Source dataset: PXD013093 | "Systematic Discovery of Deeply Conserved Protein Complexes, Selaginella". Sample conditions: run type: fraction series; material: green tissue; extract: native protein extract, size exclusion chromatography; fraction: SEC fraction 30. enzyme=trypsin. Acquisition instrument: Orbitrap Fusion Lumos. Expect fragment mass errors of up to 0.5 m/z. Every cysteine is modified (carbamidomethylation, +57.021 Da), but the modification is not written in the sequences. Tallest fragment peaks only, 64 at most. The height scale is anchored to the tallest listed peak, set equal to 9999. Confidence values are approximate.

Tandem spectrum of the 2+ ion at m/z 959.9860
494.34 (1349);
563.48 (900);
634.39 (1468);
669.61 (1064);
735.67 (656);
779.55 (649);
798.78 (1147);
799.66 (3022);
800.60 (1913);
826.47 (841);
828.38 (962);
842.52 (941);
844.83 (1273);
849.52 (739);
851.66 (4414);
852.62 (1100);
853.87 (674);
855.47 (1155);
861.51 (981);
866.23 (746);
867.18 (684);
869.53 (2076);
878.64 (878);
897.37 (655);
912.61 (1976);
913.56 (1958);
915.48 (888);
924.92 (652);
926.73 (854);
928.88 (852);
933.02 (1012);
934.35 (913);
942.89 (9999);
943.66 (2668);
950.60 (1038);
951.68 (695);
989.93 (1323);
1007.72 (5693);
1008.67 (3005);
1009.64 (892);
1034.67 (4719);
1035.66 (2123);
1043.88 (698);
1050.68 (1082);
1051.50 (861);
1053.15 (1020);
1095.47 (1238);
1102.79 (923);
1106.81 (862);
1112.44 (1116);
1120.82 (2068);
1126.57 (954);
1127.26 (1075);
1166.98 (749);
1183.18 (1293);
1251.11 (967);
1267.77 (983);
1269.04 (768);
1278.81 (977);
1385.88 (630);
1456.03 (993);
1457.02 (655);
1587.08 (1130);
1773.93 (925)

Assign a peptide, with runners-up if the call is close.
(-17.03)-QVAVLSAFLGTDQAAMDAK (prob. 99%)

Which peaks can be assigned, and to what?
mz,ion
1007.72,y10
799.66,b8
1008.67,y10 isotope
1120.82,y11
912.61,b9
800.60,b8 isotope
634.39,b7-H2O or y12++
494.34,b5
1587.08,b16
950.60,y9
1456.03,b15
1267.77,y12
1102.79,y11-H2O
563.48,b6-H2O
849.52,y8
1457.02,b15 isotope

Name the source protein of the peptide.
Plant heme peroxidase family profile domain-containing protein (SELMODRAFT_133248, D8T6U6), residues 198 to 216 (not unique: other genes encoding it, 1).

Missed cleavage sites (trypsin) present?
Zero missed sites.